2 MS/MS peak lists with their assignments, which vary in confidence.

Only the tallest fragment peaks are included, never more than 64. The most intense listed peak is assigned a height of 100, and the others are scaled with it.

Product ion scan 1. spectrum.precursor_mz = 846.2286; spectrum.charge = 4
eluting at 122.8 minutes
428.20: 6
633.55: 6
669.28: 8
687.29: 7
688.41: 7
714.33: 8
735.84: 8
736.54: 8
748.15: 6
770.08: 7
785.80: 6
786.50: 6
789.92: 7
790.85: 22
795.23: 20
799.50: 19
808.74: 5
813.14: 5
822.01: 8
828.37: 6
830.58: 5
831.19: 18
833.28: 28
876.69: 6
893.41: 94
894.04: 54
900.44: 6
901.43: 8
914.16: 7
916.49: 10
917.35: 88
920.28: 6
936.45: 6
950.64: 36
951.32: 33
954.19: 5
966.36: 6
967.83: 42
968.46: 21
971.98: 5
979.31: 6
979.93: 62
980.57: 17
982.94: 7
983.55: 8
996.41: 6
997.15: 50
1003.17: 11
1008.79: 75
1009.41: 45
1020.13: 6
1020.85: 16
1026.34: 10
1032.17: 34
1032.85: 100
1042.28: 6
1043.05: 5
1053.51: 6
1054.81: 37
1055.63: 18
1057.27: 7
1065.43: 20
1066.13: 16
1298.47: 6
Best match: none found
Neutral mass: 3380.885 Da

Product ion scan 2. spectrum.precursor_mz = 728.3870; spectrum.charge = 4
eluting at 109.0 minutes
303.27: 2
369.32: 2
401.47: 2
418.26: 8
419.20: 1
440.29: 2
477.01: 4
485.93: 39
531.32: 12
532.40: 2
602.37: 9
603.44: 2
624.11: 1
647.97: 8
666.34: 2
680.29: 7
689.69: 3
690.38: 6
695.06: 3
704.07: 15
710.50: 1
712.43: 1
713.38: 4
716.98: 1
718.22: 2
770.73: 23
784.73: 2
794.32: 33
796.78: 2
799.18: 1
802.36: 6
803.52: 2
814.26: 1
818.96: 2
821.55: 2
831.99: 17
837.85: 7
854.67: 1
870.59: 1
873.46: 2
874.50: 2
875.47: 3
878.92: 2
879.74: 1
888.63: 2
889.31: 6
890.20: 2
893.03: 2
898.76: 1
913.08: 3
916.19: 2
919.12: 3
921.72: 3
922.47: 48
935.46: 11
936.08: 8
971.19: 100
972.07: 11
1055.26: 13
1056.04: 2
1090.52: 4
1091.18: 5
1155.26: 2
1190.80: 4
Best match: GVMLGPDQHVILHMLDIAPAAEALN(deam)GVK (confidence 95%)
Modifications: deamidation on N25
Explained intensity: 70%
Neutral mass: 2909.519 Da
Residues whose order the peaks leave open: G1-H9, V10-A18, P19-A20, N25-V27
Ion assignments: 418.26 -> y4, 419.20 -> y4 isotope, 485.93 -> y10++, 531.32 -> y5, 532.40 -> y5 isotope, 602.37 -> y6, 603.44 -> y6 isotope, 704.07 -> b20+++, 713.38 -> y7-H2O, 770.73 -> b22+++, 794.32 -> b23+++, 802.36 -> y8, 803.52 -> y8 isotope, 922.47 -> b27+++, 935.46 -> b9, 971.19 -> b18++, 1055.26 -> b20++, 1090.52 -> b21++, 1155.26 -> b22++, 1190.80 -> b23++

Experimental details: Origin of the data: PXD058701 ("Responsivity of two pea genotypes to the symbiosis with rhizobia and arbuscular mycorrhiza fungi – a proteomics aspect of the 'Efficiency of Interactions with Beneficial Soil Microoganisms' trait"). Taxon: Lathyrus oleraceus. The study compares root proteome responses of a highly symbiotically responsive pea genotype (k-8274) and a low-responsive genotype (k-3358) grown in non-sterile soil. Plants were left uninoculated, given mineral nitrogen, inoculated with rhizobia, or co-inoculated with rhizobia and arbuscular mycorrhizal fungi, and roots were harvested after four weeks. This deposit holds only a subset of runs (control and rhizobia plus AMF). Recorded for this sample: strain: k-3358 (low responsive); material: root; treatment: non-inoculated control; time: 4 weeks growth; medium: non-sterile soil. The enzyme used for digestion was trypsin. Which instrument and fragmentation? LTQ Orbitrap and CID. Fragments were measured at unit resolution, so match them within 0.5 m/z.